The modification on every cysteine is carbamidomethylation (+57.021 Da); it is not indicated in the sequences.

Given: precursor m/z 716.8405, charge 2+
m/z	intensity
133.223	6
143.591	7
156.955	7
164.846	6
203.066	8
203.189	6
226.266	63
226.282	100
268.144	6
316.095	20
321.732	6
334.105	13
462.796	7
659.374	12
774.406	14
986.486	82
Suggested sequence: DSMLPDDAAATLGR (high, 90%)
Formula: C58H97N17O23S
Calculated monoisotopic mass: 1431.6664 Da
Backbone bonds with an ion: 5 of 13
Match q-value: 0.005
Protein's organism: Chlamydomonas reinhardtii
Measured neutral mass: 1431.666 Da
Order taken from the database: D1-S2, P5-D6, A8-R14
Fragment assignments:
203.066	b2
316.095	b3-H2O
334.105	b3
659.374	y7
774.406	y8
986.486	y10

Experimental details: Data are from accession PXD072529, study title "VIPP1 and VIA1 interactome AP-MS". Species in the dataset: Synechocystis sp. PCC 6803 and Chlamydomonas reinhardtii. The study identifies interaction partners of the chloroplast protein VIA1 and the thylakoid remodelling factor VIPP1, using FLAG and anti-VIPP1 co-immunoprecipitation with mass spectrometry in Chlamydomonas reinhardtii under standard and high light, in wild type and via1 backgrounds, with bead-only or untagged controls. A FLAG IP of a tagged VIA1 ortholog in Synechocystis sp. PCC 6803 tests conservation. Sample conditions: extract: co-immunoprecipitation eluate, in-gel trypsin digest. Enzymatic digestion was performed using trypsin. Precursor fragmentation: HCD.